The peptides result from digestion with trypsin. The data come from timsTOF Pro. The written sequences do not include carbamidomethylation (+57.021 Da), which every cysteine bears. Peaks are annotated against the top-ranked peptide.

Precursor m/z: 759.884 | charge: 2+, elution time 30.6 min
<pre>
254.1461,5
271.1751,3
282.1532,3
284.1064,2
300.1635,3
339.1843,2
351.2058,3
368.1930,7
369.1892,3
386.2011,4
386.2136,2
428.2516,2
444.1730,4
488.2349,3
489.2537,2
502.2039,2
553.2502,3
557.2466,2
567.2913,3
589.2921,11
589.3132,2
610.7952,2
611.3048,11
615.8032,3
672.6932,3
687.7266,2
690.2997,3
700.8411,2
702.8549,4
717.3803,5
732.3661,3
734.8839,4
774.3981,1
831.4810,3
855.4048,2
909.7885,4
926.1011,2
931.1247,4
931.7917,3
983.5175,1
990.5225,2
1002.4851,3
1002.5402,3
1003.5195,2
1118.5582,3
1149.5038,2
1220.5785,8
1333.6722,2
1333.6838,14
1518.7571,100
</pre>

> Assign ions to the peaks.
m/z 589.2921: y5
m/z 717.3803: y6 +K
m/z 567.2913: y10(2+)
m/z 1220.5785: y11 +S
m/z 610.7952: y11(2+)
m/z 1333.6722: y12 +L
m/z 702.8549: y13(2+) +A
m/z 386.2011: b4
m/z 368.1930: b4-H2O
m/z 557.2466: b6-NH3
m/z 271.1751: a3
m/z 1518.7571: precursor

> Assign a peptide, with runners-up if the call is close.
NALSMGDLKGEVER - 0.99

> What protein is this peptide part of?
DNA-binding transcriptional regulator NtrC (tacA, A0A0H3CC96), residues 117 to 130.

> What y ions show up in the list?
y5, y6, y10, y11, y12 and y13.

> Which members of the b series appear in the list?
b4.

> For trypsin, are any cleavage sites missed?
Total missed: 1 (after K9).